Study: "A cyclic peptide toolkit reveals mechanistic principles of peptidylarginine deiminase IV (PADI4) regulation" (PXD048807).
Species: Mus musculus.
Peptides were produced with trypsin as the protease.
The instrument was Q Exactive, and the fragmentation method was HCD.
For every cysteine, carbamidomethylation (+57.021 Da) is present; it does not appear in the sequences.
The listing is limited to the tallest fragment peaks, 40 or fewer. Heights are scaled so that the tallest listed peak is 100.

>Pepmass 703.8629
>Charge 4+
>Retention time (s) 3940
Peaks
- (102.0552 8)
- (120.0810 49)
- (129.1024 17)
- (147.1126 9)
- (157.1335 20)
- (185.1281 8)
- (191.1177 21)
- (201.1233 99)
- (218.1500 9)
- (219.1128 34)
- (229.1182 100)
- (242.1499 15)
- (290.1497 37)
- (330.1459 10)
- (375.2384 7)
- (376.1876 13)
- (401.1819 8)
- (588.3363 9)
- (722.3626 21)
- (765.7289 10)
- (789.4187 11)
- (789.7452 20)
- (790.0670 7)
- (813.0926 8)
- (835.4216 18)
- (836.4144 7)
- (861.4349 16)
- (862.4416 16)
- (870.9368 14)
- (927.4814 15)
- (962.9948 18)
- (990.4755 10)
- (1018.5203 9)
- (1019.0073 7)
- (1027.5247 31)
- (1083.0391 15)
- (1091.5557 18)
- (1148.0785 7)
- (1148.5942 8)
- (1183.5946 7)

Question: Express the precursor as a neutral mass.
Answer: 2811.422 Da, from (m/z − 1.00728) × 4.

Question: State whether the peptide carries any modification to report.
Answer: Modifications to report: none.

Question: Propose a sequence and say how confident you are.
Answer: VEFAALQEALAHALTEKEGTDQELAK [99%]

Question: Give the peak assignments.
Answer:
229.1182: b2
201.1233: a2
120.0810: imm F
290.1497: internal FAA
219.1128: internal FA
1027.5247: y19 2+
722.3626: y13-H2O 2+
191.1177: internal FA-CO
157.1335: internal AL-CO
962.9948: y18 2+
835.4216: y15 2+
1091.5557: y20 2+
129.1024: y1-H2O
862.4416: y16-NH3 2+
861.4349: y8
927.4814: y17 2+
1083.0391: y20-NH3 2+
242.1499: internal LQ
870.9368: y16 2+
376.1876: b3
789.4187: y22 3+
765.7289: y21 3+
990.4755: y9
147.1126: y1
588.3363: y5
1018.5203: y19-H2O 2+
218.1500: y2
185.1281: internal AL
102.0552: imm E
813.0926: y23 3+
1019.0073: y19-NH3 2+
1183.5946: y22 2+
1148.0785: y21 2+

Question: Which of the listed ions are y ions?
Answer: y1, y2, y5, y8, y9, y15, y16, y17, y18, y19, y20, y21, y22 and y23.